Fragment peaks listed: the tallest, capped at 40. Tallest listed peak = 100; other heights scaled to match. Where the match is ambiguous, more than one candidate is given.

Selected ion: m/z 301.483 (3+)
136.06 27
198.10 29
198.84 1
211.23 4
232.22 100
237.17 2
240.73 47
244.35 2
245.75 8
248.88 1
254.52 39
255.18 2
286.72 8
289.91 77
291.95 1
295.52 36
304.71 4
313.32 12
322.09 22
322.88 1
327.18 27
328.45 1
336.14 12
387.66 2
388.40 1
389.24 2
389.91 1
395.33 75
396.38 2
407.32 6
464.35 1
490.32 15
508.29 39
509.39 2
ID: KDYTYGR
How sure: 99%
Molecular formula: C40H59N11O13
Calculated monoisotopic mass: 901.4294 Da
Matched intensity: 64%
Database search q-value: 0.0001
Neutral mass: 901.427 Da
Labelled peaks:
136.06 27 Imm-Y
198.10 29 n/a
198.84 1 n/a
211.23 4 n/a
232.22 100 y(2)
237.17 2 n/a
240.73 47 n/a
244.35 2 b(2)
245.75 8 b(4)-H2O(2+)
248.88 1 n/a
254.52 39 b(4)(2+)
255.18 2 n/a
286.72 8 n/a
289.91 77 n/a
291.95 1 n/a
295.52 36 p-H2O(3+)
304.71 4 n/a
313.32 12 n/a
322.09 22 n/a
322.88 1 n/a
327.18 27 b(5)-H2O(2+)
328.45 1 n/a
336.14 12 b(5)(2+)
387.66 2 n/a
388.40 1 n/a
389.24 2 n/a
389.91 1 n/a
395.33 75 y(3)
396.38 2 y(3) iso1
407.32 6 b(3)
464.35 1 n/a
490.32 15 b(4)-H2O
508.29 39 b(4)
509.39 2 b(4) iso1

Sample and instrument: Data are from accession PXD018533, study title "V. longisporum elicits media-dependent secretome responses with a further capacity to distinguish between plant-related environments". In terms of species, the sample is from Verticillium longisporum. Conditions of this sample: strain: Vl43; material: culture supernatant (exoproteome); medium: simulated xylem medium; time: 4 days in test medium after 4 days pre-culture. Digestion protease: trypsin. The measurements used LTQ Orbitrap Velos as the mass spectrometer and CID for fragmentation. The fragment scans are low resolution (about ±0.5 m/z).